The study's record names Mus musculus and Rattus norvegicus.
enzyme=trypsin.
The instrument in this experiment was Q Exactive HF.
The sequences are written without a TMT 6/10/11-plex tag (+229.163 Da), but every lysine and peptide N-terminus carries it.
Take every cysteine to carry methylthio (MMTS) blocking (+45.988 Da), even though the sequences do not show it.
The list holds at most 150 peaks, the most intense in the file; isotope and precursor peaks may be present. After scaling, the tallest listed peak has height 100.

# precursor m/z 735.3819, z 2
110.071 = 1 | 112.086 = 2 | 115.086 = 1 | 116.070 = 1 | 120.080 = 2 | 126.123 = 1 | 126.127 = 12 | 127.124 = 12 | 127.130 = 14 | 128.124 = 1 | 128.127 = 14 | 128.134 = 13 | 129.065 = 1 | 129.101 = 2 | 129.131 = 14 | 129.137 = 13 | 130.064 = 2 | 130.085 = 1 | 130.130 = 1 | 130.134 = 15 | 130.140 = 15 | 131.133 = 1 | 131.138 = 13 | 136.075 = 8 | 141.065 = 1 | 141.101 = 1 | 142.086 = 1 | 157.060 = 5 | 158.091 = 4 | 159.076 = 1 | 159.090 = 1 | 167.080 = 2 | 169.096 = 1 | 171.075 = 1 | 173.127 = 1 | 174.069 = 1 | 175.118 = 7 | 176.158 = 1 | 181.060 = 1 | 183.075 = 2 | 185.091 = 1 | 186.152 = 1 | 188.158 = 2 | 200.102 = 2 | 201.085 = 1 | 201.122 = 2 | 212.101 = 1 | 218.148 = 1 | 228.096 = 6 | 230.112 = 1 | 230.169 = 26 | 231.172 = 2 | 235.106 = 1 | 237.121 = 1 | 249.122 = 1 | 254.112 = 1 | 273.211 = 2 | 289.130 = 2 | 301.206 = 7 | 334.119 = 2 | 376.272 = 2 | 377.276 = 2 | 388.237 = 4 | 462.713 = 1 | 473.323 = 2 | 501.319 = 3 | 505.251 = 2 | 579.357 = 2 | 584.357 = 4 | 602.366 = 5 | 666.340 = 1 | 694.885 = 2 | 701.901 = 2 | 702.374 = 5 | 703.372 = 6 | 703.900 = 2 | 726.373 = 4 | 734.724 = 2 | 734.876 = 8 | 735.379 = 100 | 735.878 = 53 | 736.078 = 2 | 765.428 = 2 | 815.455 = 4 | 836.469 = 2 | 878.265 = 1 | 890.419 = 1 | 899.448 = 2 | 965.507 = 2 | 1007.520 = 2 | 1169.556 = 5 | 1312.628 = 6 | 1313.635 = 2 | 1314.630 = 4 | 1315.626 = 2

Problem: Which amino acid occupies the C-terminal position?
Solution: R = arginine.

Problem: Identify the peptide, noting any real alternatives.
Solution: ASLTYAEAQMR (99%)

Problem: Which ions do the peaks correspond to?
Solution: imm R-17 (112.086); reporter ion (126.123); reporter ion (126.127); reporter ion (127.124); reporter ion (127.130); reporter ion (128.124); reporter ion (128.127); reporter ion (128.134); reporter ion (129.131); reporter ion (129.137); reporter ion (130.130); reporter ion (130.134); reporter ion (130.140); reporter ion (131.133); reporter ion (131.138); imm Y (136.075); y1-17 (158.091); y1 (175.118); tag ion (230.169); tag ion iso1 (231.172); a1 (273.211); y2-17 (289.130); b1 (301.206); b2 (388.237); a3 (473.323); b3 (501.319); y4 (505.251); b4-18 (584.357); b4 (602.366); p-18^2+ (726.373); p^2+ (735.379); p^2+ iso1 (735.878); b5 (765.428); b6 (836.469); b7 (965.507); y10 (1169.556)

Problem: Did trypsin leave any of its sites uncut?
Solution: No missed cleavages.

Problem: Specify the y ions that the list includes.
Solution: y1, y4 and y10.

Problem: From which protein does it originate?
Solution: Exosome complex exonuclease RRP44 (Dis3, Q9CSH3, Mus musculus), residues 586 to 596 (other genes whose proteins hold it: 1).